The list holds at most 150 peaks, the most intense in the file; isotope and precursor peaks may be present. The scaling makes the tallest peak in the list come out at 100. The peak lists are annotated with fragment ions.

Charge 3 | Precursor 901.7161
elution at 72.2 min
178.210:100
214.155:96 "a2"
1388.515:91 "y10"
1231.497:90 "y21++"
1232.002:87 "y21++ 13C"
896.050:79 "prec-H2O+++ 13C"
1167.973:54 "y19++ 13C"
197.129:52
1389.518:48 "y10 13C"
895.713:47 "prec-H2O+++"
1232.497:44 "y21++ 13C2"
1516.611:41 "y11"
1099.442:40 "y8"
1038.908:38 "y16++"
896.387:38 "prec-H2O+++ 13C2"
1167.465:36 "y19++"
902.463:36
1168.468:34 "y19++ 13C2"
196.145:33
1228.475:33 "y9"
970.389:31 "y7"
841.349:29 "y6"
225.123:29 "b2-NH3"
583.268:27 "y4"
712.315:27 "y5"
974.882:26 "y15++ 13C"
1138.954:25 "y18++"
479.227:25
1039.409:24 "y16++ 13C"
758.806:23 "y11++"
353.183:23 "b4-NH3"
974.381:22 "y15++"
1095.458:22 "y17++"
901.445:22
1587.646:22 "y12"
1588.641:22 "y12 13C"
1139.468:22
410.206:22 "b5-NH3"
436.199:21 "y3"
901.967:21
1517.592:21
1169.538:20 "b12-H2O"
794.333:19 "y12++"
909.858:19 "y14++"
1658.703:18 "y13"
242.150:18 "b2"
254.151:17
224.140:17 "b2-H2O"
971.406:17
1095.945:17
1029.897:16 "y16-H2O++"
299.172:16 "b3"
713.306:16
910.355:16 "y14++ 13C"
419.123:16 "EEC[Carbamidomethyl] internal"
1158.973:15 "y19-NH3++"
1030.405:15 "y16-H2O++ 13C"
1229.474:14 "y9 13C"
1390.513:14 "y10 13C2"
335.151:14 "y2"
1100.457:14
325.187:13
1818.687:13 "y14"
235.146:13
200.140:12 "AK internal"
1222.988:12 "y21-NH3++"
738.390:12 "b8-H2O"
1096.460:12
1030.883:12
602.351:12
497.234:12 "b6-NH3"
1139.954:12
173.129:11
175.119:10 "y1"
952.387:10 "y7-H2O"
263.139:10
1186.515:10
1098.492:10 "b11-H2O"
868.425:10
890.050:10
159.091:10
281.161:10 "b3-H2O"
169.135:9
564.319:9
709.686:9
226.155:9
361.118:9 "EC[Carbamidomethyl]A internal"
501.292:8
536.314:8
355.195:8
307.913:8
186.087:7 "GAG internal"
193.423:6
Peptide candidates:
- QLGAGSIEEC[Carbamidomethyl]AAKC[Carbamidomethyl]EEEEEFTC[Carbamidomethyl]R: 0.99
Theoretical neutral mass: 2702.1258 Da; Error: +0.2 ppm; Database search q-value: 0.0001; Source protein: Plasminogen (PLG, P12545); Residues: 40-62; Taxon: Macaca mulatta; Neutral mass: 2702.126 Da; Stretches of unproven order: Q1-L2

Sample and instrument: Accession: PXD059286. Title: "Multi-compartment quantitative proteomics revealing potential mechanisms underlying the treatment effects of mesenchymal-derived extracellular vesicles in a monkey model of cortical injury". Sample source (organism): Macaca mulatta. Protein cleavage by trypsin. Tandem mass spectra were obtained on Orbitrap Fusion Lumos by means of HCD fragmentation.